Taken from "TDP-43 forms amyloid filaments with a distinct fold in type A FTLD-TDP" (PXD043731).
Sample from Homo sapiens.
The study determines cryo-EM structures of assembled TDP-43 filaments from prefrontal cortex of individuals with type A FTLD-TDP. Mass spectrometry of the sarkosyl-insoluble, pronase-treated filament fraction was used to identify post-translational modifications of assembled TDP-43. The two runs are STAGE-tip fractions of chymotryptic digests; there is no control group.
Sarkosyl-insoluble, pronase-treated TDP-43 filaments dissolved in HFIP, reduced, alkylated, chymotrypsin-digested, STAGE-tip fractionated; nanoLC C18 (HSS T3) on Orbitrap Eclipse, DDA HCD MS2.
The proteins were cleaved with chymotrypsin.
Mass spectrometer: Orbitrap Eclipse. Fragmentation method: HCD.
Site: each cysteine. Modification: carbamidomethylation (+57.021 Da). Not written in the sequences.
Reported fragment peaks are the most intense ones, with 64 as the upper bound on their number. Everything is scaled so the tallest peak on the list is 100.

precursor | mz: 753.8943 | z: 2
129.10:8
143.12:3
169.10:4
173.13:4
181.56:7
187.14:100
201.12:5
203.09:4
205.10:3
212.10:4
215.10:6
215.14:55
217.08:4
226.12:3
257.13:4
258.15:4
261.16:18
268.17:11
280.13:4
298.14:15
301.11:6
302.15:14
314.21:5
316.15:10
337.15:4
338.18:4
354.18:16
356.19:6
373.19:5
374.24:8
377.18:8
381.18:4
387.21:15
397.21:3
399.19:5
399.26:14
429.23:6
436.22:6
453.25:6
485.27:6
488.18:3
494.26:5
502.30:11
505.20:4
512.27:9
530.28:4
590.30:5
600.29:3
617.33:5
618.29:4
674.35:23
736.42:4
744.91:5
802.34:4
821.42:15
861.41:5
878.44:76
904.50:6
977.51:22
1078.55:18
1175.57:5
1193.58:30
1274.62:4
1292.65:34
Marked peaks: 261.16 y2, 374.24 y3, 502.30 y4, 617.33 y5, 674.35 y6, 821.42 y7, 878.44 y8, 977.51 y9, 1078.55 y10, 1193.58 y11, 1292.65 y12, 215.14 b2, 314.21 b3, 429.23 b4, 530.28 b5, 129.10 y1-18, 485.27 y4-17, 861.41 y8-17, 1175.57 y11-18, 512.27 b5-18, 187.14 a2, 173.13 int. TV-28, 201.12 int. TV, 205.10 int. GF, 215.10 int. VD, 217.08 int. DT, 258.15 int. TVG, 301.11 int. GDQ, 356.19 int. QIN
First choice: TIVDTVGFGDQINK (prob. 99%)
Mods: none; Elemental formula: C66H107N17O23; Mass error: +1.0 ppm; Matched intensity: 69%; Backbone bonds with an ion: 11 of 13; Precursor neutral mass: 1505.774 Da; Termini: one end was not made by the enzyme